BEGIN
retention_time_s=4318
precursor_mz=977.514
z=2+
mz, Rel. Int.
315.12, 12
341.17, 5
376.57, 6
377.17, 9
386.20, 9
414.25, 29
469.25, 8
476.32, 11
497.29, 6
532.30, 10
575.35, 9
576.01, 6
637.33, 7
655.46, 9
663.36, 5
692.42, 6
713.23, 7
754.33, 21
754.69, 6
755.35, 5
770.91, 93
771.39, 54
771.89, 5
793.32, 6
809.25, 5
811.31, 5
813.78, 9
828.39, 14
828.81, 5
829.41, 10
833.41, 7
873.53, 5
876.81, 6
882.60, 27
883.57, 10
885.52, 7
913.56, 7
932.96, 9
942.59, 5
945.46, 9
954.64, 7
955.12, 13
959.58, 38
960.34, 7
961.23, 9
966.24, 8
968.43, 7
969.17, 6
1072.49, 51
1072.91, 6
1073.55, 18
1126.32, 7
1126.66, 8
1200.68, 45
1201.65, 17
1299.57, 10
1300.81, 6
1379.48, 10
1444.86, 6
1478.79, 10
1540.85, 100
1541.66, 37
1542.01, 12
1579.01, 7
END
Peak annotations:
| m/z | ion |
|---|---|
| 315.12 | b4 |
| 377.17 | y3 |
| 386.20 | a5 |
| 414.25 | b5 |
| 476.32 | y4 |
| 575.35 | y5 |
| 637.33 | b8-H2O |
| 655.46 | b8 |
| 754.33 | b9 |
| 770.91 | y16++ |
| 793.32 | b10-H2O |
| 828.39 | y8 |
| 882.60 | b11 |
| 883.57 | b11 isotope |
| 932.96 | y20-H2O++ |
| 968.43 | precursor-H2O++ |
| 1072.49 | y10 |
| 1126.66 | b13 or y11-NH3 |
| 1200.68 | y12 |
| 1201.65 | y12 isotope |
| 1299.57 | y13 |
| 1379.48 | b16 |
| 1478.79 | b17 |
| 1540.85 | y16 |
| 1541.66 | y16 isotope |
First choice: AVSGVPGSVGAPM[Oxidation]PGVVVETK
Confidence in the match: very high, 99%
Runners-up: none found
Molecular formula: C85H144N22O28S | Monoisotopic mass: 1953.0241 Da | Matched intensity: 61% | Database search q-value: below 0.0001 | Protein: Pyruvate carboxylase (AB1Y20_000691, A0AB34K658) | Organism: Prymnesium parvum | Order not fixed by the main ion series: A1-G4, P6-S8, G10-A11, P12-M13, P14-V16, E19-K21

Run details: The sample under study is from Prymnesium parvum. Proteolytic enzyme: trypsin. Instrument used: Orbitrap Fusion. Fragmentation used: CID. MS2 resolution: low (0.5 m/z tolerance).